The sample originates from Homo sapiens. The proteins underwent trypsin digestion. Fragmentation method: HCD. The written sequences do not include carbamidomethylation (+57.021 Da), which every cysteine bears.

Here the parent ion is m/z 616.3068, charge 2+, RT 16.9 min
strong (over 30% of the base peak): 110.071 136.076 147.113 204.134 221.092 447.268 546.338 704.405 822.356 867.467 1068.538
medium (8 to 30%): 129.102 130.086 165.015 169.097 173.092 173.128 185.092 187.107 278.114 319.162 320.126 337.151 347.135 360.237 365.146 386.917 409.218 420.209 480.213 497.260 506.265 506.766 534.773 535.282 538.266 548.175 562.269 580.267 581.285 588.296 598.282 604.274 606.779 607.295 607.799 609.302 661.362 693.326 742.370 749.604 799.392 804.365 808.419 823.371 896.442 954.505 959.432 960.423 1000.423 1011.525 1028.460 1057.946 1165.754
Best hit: YGGSYSAVSGRK (confidence 0.99)
Mods: none; Formula: C53H82N16O18; Calculated monoisotopic mass: 1230.5993 Da; Precursor mass error: -0.2 ppm; Cleavages seen: 9 of 11; Source protein: Calcium-activated potassium channel subunit alpha-1 (KCNMA1, Q12791); Organism: Homo sapiens; Observed mass: 1230.599 Da; Order not fixed by the main ion series: S6-A7, G10-R11
Explained peaks:
147.11 y1
360.24 y3
447.27 y4
546.34 y5
704.41 y7
867.47 y8
954.51 y9
1011.53 y10
506.27 y10^2
1068.54 y11
534.77 y11^2
221.09 b2
278.11 b3
365.15 b4
129.10 y1-H2O
130.09 y1-NH3
497.26 y10-H2O^2
347.14 b4-H2O
337.15 a4
607.30 precursor-H2O^2
607.80 precursor-NH3^2
169.10 int VS-H2O
187.11 int VS
136.08 Y immonium
506.77 y10^2+i